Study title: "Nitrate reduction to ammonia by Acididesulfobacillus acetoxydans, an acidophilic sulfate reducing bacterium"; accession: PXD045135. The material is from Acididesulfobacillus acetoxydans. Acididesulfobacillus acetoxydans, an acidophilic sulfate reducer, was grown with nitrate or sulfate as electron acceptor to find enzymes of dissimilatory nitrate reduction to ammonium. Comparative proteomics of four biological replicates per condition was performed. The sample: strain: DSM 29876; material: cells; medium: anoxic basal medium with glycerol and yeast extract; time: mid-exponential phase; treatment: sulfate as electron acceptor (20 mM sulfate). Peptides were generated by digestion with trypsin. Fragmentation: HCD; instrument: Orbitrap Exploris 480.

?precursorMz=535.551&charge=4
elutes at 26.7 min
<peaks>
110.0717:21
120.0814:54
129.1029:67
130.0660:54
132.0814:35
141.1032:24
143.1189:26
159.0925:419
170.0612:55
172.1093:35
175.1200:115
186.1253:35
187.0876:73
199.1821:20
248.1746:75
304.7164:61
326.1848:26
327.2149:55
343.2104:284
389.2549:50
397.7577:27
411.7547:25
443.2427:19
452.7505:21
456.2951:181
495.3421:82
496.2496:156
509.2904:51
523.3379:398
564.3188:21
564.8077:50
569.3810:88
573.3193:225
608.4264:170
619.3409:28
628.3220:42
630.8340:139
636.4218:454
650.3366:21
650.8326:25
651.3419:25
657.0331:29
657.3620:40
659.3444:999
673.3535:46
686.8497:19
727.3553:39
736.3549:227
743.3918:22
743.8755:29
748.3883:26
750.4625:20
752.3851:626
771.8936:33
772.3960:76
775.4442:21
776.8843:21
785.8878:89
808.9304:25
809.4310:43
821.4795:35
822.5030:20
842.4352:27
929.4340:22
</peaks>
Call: GIRPVLWGDQLRETELTR
Confidence: 99%
PTMs: none | Chemical formula: C94H155N29O28 | Calculated monoisotopic mass: 2138.1596 Da | Matched intensity: 67% | Cleavages seen: 13 of 17 | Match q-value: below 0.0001 | Protein's organism: Acididesulfobacillus acetoxydans | Order not fixed by the main ion series: G1-I2, P4-V5, T14-E15, L16-T17
Annotation: [(175.1200, "y1"), (389.2549, "y3"), (619.3409, "y5"), (748.3883, "y6"), (452.7505, "y7++"), (509.2904, "y8++"), (573.3193, "y9++"), (630.8340, "y10++"), (659.3444, "y11++"), (752.3851, "y12++"), (808.9304, "y13++"), (657.0331, "y16+++"), (327.2149, "b3"), (523.3379, "b5"), (636.4218, "b6"), (822.5030, "b7"), (411.7547, "b7++"), (186.1253, "y3-H2O++"), (564.3188, "y9-H2O++"), (564.8077, "y9-NH3++"), (650.3366, "y11-H2O++"), (650.8326, "y11-NH3++"), (743.8755, "y12-NH3++"), (143.1189, "a2"), (495.3421, "a5"), (608.4264, "a6"), (159.0925, "W immonium"), (657.3620, "y16+++ iso1"), (809.4310, "y13++ iso1")]
Further peaks fit a co-eluting peptide: GKAWKFGHDIDTDVIIPAR (4+, m/z 535.54): y3 343.2104, b4 443.2427, y4 456.2951, y5 569.3810